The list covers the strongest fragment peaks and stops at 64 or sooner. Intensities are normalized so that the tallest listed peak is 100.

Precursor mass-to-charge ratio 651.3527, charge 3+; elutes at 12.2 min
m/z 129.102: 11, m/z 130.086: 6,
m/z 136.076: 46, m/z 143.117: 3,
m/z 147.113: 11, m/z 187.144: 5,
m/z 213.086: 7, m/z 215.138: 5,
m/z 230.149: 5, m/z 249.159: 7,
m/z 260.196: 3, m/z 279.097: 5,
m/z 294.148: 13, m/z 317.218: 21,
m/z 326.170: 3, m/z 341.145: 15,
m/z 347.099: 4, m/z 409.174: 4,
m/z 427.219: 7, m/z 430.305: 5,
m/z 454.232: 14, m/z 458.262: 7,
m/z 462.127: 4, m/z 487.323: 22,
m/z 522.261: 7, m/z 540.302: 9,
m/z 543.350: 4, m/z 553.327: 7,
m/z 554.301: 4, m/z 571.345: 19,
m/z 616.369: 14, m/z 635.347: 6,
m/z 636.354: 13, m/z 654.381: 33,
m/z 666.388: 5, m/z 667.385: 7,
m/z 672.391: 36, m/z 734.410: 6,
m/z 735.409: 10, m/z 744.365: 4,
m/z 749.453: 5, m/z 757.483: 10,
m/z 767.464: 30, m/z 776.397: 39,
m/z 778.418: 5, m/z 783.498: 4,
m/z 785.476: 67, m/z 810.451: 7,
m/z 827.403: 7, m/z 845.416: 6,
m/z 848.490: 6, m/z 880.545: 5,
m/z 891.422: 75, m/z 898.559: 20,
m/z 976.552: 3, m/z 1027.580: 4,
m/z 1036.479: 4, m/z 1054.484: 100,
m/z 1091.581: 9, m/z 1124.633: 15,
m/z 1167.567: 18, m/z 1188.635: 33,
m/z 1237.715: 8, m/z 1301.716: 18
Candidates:
1. KVETITIIYDC(+57.02)EGLGLK - near certain
Chemical formula: C87H146N20O28S
Theoretical neutral mass: 1951.0336 Da
Precursor error: +1.4 ppm
Neutral mass: 1951.036 Da
Order not fixed by the main ion series: K1-T4
Ion assignments:
m/z 129.102: 11 y1-H2O+, m/z 130.086: 6 y1-NH3+,
m/z 136.076: 46 Y immonium, m/z 143.117: 3 none,
m/z 147.113: 11 y1+, m/z 187.144: 5 internal TI-CO,
m/z 213.086: 7 none, m/z 215.138: 5 internal TI,
m/z 230.149: 5 none, m/z 249.159: 7 none,
m/z 260.196: 3 y2+, m/z 279.097: 5 internal YD,
m/z 294.148: 13 none, m/z 317.218: 21 y3+,
m/z 326.170: 3 none, m/z 341.145: 15 none,
m/z 347.099: 4 internal C(+57.02)EG, m/z 409.174: 4 none,
m/z 427.219: 7 none, m/z 430.305: 5 y4+,
m/z 454.232: 14 none, m/z 458.262: 7 b4+,
m/z 462.127: 4 internal DC(+57.02)EG, m/z 487.323: 22 y5+,
m/z 522.261: 7 none, m/z 540.302: 9 none,
m/z 543.350: 4 a5+, m/z 553.327: 7 none,
m/z 554.301: 4 none, m/z 571.345: 19 b5+,
m/z 616.369: 14 y6+, m/z 635.347: 6 none,
m/z 636.354: 13 none, m/z 654.381: 33 b6-H2O+,
m/z 666.388: 5 none, m/z 667.385: 7 none,
m/z 672.391: 36 b6+, m/z 734.410: 6 none,
m/z 735.409: 10 none, m/z 744.365: 4 none,
m/z 749.453: 5 none, m/z 757.483: 10 a7+,
m/z 767.464: 30 b7-H2O+, m/z 776.397: 39 y7+,
m/z 778.418: 5 none, m/z 783.498: 4 none,
m/z 785.476: 67 b7+, m/z 810.451: 7 none,
m/z 827.403: 7 none, m/z 845.416: 6 none,
m/z 848.490: 6 none, m/z 880.545: 5 b8-H2O+,
m/z 891.422: 75 y8+, m/z 898.559: 20 b8+,
m/z 976.552: 3 none, m/z 1027.580: 4 none,
m/z 1036.479: 4 y9-H2O+, m/z 1054.484: 100 y9+,
m/z 1091.581: 9 none, m/z 1124.633: 15 none,
m/z 1167.567: 18 y10+, m/z 1188.635: 33 none,
m/z 1237.715: 8 none, m/z 1301.716: 18 none

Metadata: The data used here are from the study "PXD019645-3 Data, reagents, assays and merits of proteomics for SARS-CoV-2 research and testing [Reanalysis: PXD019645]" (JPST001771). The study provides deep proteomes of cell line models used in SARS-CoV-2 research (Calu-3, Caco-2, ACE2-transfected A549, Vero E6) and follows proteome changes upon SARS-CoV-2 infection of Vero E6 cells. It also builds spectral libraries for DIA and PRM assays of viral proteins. The sample: material: cells. The proteins had been digested by trypsin. Measurements were performed with Orbitrap Fusion Lumos as the instrument.